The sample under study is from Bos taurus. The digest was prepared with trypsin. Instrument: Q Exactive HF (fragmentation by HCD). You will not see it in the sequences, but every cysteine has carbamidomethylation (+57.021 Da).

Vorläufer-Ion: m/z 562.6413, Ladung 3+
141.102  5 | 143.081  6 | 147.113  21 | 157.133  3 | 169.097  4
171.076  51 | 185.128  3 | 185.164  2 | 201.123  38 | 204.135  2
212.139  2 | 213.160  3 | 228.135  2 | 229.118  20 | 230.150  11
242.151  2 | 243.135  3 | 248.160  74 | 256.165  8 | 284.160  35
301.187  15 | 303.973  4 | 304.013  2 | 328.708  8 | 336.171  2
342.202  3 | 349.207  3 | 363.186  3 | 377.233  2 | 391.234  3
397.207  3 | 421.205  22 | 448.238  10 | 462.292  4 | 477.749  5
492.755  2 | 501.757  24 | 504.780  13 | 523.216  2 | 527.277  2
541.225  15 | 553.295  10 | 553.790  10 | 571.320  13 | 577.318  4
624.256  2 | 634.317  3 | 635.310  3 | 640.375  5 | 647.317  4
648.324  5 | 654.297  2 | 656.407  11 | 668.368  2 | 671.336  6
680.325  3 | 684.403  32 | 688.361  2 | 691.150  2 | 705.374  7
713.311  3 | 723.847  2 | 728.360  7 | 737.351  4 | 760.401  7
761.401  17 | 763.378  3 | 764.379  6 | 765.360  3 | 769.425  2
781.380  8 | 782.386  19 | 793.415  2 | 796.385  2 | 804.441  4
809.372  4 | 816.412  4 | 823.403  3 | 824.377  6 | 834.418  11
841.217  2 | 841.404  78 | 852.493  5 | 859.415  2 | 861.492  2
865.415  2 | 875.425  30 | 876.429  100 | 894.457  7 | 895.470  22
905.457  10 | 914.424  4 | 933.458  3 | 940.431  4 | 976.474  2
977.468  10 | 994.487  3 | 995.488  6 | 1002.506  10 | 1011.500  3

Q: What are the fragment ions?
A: 147.113 is y1 +K | 248.160 is y2 +T | 349.207 is y3 +T | 462.292 is y4 +L | 577.318 is y5 +D | 705.374 is y6 +Q | 834.418 is y7 +E | 905.457 is y8 +A | 1002.506 is y9 +P | 501.757 is y9++ | 185.128 is b2 +AL | 571.320 is b5 +RET | 684.403 is b6 +L | 391.234 is b7++ +P | 852.493 is b8 +A | 230.150 is y2-H2O | 816.412 is y7-H2O | 492.755 is y9-H2O++ | 761.401 is b14-H2O++ | 157.133 is a2 | 656.407 is a6 | 541.225 is internal PAEQD

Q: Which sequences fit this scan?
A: ALRETLPAEQDLTTK - confident, 99%

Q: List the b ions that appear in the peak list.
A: b2, b5, b6, b7 and b8.